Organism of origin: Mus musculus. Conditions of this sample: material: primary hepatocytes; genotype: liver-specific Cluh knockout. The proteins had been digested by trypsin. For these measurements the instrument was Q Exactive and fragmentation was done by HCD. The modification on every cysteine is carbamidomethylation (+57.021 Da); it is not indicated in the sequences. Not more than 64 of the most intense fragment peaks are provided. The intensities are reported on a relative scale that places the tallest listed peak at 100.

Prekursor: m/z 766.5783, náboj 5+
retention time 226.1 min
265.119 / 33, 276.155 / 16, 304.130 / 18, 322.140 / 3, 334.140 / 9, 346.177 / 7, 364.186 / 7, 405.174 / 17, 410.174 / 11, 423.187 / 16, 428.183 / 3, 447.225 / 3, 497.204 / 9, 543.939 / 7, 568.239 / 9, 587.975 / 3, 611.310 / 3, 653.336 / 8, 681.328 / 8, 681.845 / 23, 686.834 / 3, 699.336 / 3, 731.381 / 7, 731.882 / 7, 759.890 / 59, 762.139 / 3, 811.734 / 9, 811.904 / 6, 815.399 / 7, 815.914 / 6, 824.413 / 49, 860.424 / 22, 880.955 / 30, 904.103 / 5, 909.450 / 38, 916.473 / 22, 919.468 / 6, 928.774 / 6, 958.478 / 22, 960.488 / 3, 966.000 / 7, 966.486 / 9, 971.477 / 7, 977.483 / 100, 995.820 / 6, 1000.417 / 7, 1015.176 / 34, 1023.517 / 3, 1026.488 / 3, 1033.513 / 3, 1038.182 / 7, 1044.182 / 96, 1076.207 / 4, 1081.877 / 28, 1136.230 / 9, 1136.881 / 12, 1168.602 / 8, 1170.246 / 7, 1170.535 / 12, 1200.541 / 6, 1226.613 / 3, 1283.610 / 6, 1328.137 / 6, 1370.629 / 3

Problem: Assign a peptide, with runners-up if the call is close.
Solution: ASYTYLSLGFFFDRDDVALEGVGHFFRELAEEK - very high

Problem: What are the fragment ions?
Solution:
m/z 265.12: int. YT
m/z 276.16: y2
m/z 304.13: b3-H2O
m/z 322.14: b3
m/z 346.18: int. YLS-H2O
m/z 364.19: int. YLS
m/z 405.17: b4-H2O
m/z 410.17: int. FFD
m/z 423.19: b4
m/z 428.18: int. YTY
m/z 568.24: b5-H2O
m/z 611.31: y16(3+)
m/z 653.34: y10(2+)
m/z 681.33: b6-H2O
m/z 681.85: y11(2+)
m/z 699.34: b6
m/z 731.38: y12(2+)
m/z 731.88: y12(2+)+i
m/z 759.89: y13(2+)
m/z 815.40: y14-H2O(2+)
m/z 824.41: y14(2+)
m/z 860.42: y22(3+)
m/z 880.96: y15(2+)
m/z 909.45: y23(3+)
m/z 916.47: y16(2+)
m/z 958.48: y24(3+)
m/z 966.00: y17(2+)
m/z 977.48: y25(3+)
m/z 1015.18: y26(3+)
m/z 1023.52: y18(2+)
m/z 1044.18: y27(3+)
m/z 1081.88: y28(3+)
m/z 1136.23: y29(3+)
m/z 1168.60: y9

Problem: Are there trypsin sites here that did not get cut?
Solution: 2 skipped, after R14 and R27.

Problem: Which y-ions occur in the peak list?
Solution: y2, y9, y10, y11, y12, y13, y14, y15, y16, y17, y18, y22, y23, y24, y25, y26, y27, y28 and y29.